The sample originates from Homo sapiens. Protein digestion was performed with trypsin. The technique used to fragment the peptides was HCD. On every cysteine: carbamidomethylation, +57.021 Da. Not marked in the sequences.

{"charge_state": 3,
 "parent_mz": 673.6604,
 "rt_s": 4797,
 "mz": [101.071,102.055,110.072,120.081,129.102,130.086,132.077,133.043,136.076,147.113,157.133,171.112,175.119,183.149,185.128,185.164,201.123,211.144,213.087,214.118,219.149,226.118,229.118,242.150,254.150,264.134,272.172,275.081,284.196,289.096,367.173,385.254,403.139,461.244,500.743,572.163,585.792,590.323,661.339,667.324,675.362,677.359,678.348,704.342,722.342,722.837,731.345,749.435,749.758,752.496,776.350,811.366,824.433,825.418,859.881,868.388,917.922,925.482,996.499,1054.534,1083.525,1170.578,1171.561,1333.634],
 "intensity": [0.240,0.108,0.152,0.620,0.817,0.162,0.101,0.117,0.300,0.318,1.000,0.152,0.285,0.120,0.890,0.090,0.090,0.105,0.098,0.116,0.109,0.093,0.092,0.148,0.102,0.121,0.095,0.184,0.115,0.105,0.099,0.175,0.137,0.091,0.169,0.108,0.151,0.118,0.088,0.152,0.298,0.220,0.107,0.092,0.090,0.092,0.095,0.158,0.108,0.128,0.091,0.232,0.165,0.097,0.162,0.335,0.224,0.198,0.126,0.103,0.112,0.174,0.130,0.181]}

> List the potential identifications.
- ALVNCQYSSATFSTGERK [0.99]

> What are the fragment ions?
Q immonium = 101.071, E immonium = 102.055, F immonium = 120.081, y1-H2O = 129.102, y1-NH3 = 130.086, C(cam) immonium = 133.043, Y immonium = 136.076, y1 = 147.113, a2 = 157.133, b2 = 185.128, VN internal = 214.118, NC internal = 275.081, b3 = 284.196, CQ internal = 289.096, NCQ internal = 403.139, y11^2 = 585.792, y5 = 590.323, y12^2 = 667.324, y6 = 677.359, y13-H2O^2 = 722.342, y13-NH3^2 = 722.837, y13^2 = 731.345, y14^2 = 811.366, y7 = 824.433, y15-NH3^2 = 859.881, y15^2 = 868.388, y16^2 = 917.922, y8 = 925.482, y9 = 996.499, y10 = 1083.525, y11 = 1170.578, y12 = 1333.634